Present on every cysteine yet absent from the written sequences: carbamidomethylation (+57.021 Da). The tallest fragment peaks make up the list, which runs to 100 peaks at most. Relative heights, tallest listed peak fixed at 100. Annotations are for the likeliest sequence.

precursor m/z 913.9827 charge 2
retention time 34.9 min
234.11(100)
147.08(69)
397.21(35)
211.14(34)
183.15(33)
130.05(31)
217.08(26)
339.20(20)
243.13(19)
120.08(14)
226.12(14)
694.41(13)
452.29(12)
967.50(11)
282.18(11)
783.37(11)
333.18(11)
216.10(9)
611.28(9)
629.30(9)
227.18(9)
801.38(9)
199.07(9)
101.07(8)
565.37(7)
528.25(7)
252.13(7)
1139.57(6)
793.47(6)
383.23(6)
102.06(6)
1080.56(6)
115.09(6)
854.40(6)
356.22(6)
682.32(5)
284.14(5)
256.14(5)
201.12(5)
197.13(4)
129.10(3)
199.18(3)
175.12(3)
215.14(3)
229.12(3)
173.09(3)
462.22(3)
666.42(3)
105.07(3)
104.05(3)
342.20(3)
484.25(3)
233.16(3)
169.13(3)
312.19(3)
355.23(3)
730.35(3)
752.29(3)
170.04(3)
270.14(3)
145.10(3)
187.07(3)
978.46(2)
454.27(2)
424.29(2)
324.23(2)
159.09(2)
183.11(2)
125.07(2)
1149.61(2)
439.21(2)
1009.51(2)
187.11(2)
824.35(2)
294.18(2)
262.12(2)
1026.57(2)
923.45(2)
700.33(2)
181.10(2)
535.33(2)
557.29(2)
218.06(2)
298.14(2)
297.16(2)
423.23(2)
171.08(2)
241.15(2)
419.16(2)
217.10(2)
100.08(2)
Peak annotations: 147.08 (y1), 234.11 (y2), 333.18 (y3), 462.22 (y4), 1026.57 (y9), 173.09 (b2), 270.14 (b3), 383.23 (b4), 454.27 (b5), 700.33 (b7), 801.38 (b8), 1139.57 (b11), 130.05 (y1-NH3), 216.10 (y2-H2O), 217.08 (y2-NH3), 557.29 (y5-H2O), 252.13 (b3-H2O), 682.32 (b7-H2O), 783.37 (b8-H2O), 145.10 (a2), 355.23 (a4), 183.15 (int PL-CO), 187.07 (int AD), 187.11 (int VS), 199.18 (int LL-CO), 201.12 (int EV-CO), 211.14 (int PL), 215.14 (int LE-CO), 226.12 (int PQ), 227.18 (int LL), 229.12 (int EV), 243.13 (int LE), 282.18 (int PLA), 294.18 (int TPL-H2O), 312.19 (int TPL), 339.20 (int PQL), 342.20 (int LEV), 356.22 (int LLE), 397.21 (int PLAD), 419.16 (int ADMT), 452.29 (int PQLL), 528.25 (int PLADM), 565.37 (int PQLLL), 629.30 (int PLADMT), 694.41 (int PQLLLE), 101.07 (immonium Q), 102.06 (immonium E), 104.05 (immonium M), 217.10 (y2-H2O+i)
Top candidate: ATPLADMTPQLLLEVSQ
Match confidence: 99%
Modified residues: none
Formula: C80H135N19O27S
Backbone bonds with an ion: 11 of 16
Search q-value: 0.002
Protein match: Talin rod domain-containing protein 1 (TLNRD1, Q9H1K6)
Location: 169-185
Organism: Homo sapiens
Neutral mass: 1825.951 Da
Peptide ends: one end was not made by the enzyme

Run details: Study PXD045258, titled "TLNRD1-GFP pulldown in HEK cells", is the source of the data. Biological source: Homo sapiens. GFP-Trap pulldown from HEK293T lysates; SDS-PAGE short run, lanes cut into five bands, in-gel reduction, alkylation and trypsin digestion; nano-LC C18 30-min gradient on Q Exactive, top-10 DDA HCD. Conditions of this sample: strain: HEK293T; material: cell lysate; genotype: transient expression of GFP-TLNRD1; treatment: GFP-TLNRD1 bait; medium: DMEM with 10% fetal bovine serum; extract: GFP-Trap pulldown. The digesting enzyme was trypsin. Peptides were fragmented with HCD and the spectra were recorded on Orbitrap Fusion Lumos.